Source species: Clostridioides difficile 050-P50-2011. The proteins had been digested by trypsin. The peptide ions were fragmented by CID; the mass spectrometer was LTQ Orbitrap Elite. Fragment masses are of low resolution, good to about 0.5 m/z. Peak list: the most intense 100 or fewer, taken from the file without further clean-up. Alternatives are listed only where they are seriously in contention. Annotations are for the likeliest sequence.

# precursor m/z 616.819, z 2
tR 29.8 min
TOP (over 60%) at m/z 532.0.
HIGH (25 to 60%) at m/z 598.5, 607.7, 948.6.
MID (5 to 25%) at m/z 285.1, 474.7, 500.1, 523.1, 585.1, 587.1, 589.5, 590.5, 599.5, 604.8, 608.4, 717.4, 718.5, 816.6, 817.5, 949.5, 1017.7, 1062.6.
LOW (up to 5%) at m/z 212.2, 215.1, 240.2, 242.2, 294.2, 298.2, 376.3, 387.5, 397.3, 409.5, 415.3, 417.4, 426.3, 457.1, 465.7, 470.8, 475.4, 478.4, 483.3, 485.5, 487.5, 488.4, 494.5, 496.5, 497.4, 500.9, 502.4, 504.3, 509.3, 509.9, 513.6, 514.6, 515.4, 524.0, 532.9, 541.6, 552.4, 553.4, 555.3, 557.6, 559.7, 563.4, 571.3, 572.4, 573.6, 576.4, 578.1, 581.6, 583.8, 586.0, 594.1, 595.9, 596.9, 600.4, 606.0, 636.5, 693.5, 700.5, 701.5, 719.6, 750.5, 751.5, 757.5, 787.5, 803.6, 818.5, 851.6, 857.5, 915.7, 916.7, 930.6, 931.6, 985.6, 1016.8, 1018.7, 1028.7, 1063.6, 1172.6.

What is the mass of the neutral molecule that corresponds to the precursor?
Multiplying (m/z − 1.00728) by 2 gives a neutral mass of 1231.623 Da.

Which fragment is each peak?
376.3,y(4)
636.5,y(6)
750.5,y(7)
851.6,y(8)
426.3,y(8)++
948.6,y(9)
474.7,y(9)++
1062.6,y(10)
532.0,y(10)++
285.1,b(3)
985.6,b(10)
930.6,y(9)-H2O
523.1,y(10)-H2O++ or y(5)
607.7,precursor-H2O++
751.5,y(7) M+1
949.5,y(9) M+1
1063.6,y(10) M+1

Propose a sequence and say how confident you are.
AVNPTNIM[Oxidation]GATK
Assignment confidence: 0.99

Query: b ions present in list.
b3 and b10.

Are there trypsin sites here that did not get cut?
Zero missed sites.

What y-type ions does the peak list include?
y4, y6, y7, y8, y9 and y10.